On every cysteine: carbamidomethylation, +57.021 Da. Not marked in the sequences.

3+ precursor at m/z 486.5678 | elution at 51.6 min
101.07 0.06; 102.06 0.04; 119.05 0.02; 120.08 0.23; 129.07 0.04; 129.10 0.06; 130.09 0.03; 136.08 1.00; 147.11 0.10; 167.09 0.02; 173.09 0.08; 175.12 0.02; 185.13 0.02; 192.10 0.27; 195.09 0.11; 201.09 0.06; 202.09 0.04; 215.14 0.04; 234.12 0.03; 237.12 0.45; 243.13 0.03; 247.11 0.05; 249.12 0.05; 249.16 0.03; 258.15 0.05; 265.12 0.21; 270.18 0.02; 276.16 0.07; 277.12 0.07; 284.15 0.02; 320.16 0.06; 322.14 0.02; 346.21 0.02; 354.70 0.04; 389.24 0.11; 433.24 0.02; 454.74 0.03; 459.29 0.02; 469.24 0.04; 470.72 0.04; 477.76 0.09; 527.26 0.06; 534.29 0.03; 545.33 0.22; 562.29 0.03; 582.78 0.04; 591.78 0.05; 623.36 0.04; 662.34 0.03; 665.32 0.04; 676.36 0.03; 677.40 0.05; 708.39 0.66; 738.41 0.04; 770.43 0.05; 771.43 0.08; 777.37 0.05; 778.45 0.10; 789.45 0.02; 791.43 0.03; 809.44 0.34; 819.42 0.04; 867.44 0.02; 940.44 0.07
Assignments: 147.11 -> y(1), 276.16 -> y(2), 662.34 -> y(5), 777.37 -> y(6), 940.44 -> y(7), 470.72 -> y(7)++, 527.26 -> y(8)++, 665.32 -> y(10)++, 129.07 -> b(2), 591.78 -> b(10)++, 129.10 -> y(1)-H2O, 130.09 -> y(1)-NH3, 258.15 -> y(2)-H2O, 582.78 -> b(10)-H2O++, 101.07 -> a(2), 102.06 -> imm E, 120.08 -> imm F, 136.08 -> imm Y
Best hit: GAFEIYDTEREK (99%)
Molecular formula: C64H96N16O23 | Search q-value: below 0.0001 | Measured neutral mass: 1456.682 Da | Order not shown by the fragments: G1-A2, F3-E4, T8-R10
Likely also present: YTYGVLEK, 2+, precursor 486.75. Ions: 265.12 -> b(2), 389.24 -> y(3), 545.33 -> y(5), 708.39 -> y(6), 809.44 -> y(7)

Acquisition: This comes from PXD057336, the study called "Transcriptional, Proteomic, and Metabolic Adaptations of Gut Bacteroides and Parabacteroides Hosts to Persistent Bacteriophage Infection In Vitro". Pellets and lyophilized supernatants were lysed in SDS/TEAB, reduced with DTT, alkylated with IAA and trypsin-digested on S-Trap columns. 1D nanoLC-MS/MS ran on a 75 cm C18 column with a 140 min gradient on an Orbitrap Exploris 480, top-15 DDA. Protein digestion was performed with trypsin. The measurements used Orbitrap Exploris 480 as the mass spectrometer and HCD for fragmentation.